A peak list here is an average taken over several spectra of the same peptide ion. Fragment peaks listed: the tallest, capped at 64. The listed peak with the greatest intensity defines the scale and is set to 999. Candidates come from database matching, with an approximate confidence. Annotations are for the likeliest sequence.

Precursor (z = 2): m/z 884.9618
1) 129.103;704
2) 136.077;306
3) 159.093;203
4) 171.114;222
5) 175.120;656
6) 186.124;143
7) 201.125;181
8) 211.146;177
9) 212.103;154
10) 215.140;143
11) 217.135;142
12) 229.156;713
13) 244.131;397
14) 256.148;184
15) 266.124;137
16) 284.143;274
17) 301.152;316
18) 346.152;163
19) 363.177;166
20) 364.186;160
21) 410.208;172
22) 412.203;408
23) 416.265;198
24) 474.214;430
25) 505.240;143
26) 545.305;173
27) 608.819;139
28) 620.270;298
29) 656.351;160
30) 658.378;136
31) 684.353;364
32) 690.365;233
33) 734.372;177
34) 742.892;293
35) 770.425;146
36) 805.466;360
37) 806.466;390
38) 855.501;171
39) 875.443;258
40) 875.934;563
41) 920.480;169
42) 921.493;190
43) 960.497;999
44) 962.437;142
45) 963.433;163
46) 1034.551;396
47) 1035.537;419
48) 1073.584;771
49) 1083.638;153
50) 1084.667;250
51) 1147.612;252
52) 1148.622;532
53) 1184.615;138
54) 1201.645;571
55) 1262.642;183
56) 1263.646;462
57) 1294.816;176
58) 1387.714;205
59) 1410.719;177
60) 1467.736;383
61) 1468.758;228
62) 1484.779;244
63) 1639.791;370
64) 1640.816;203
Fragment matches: {"159.093": "imm W", "171.114": "b2", "175.120": "y1", "412.203": "int(PWQ)", "690.365": "y6", "742.892": "y13++", "960.497": "y9", "1073.584": "y10", "1184.615": "y11-NH3", "1201.645": "y11", "1387.714": "y12", "1484.779": "y13"}
Peptide: VANPWQLGNVAAMLER
Confidence: 0.99
Other possibilities: none close
Formula: C78H125N23O22S; Calculated monoisotopic mass: 1767.9090 Da; Order not shown by the fragments: V1-A2, G8-V10, A11-E15

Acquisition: Material from Escherichia coli was analysed. Fragment ions were generated by HCD.